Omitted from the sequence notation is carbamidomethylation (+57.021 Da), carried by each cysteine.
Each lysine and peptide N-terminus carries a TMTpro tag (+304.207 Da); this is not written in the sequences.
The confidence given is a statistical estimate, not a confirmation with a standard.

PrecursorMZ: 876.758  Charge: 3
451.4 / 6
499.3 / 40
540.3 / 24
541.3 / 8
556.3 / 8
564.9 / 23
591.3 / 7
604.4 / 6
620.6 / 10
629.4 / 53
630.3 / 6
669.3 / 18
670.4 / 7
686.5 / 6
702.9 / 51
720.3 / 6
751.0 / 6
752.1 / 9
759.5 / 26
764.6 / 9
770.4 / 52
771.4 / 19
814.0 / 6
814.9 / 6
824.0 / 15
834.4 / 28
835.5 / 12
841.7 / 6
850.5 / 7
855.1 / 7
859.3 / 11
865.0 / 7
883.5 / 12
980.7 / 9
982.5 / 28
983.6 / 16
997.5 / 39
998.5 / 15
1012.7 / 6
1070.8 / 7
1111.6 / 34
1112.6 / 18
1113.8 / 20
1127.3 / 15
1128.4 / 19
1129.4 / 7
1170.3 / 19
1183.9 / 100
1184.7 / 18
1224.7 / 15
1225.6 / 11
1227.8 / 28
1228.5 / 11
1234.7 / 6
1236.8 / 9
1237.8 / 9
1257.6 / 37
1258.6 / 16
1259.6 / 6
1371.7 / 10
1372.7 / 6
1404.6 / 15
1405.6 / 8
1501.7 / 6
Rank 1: NGDENYMEFLEVLTEHLDR (almost certain, 99%)
Modifications: only the fixed ones
Formula: C108[13C]7H175N27[15N]2O39S
Explained intensity: 73%
Source protein: Solute carrier family 12 member 5 (SLC12A5, Q9H2X9)
Location: 1105-1123
Order not fixed by the main ion series: N1-D3
Annotated peaks: y4 at 540.3 | y5 at 669.3 | y6 at 770.4 | y7 at 883.5 | y8 at 982.5 | y9 at 1111.6 | y9++ at 556.3 | y10 at 1224.7 | y11 at 1371.7 | y11++ at 686.5 | b3 at 591.3 | b4 at 720.3 | b5 at 834.4 | b6 at 997.5 | b6++ at 499.3 | b7 at 1128.4 | b7++ at 564.9 | b8 at 1257.6 | b8++ at 629.4 | b9 at 1404.6 | b9++ at 702.9 | b10++ at 759.5 | b11++ at 824.0 | b14++ at 980.7 | b16++ at 1113.8 | b17++ at 1170.3 | b18++ at 1227.8 | b11-H2O++ at 814.9 | y4 13C at 541.3 | y5 13C at 670.4 | y6 13C at 771.4 | b5 13C at 835.5 | y8 13C at 983.6 | b6 13C at 998.5 | y9 13C at 1112.6 | b7 13C at 1129.4 | y10 13C at 1225.6 | b8 13C at 1258.6 | y11 13C at 1372.7 | b9 13C at 1405.6

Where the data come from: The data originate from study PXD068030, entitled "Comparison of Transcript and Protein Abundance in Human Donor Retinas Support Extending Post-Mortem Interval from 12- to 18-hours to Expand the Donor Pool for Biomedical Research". Sample source (organism): Homo sapiens. The sample: material: retina (macular punch inferior to fovea); mixed in multiplex: post-mortem interval 12 h and 18 h, 7 donors; fraction: high pH fraction 25% acetonitrile. Digestion of the proteins employed trypsin. The fragmentation method was CID, and the measurements were made on Orbitrap Eclipse. The fragment scans are low resolution (about ±0.5 m/z).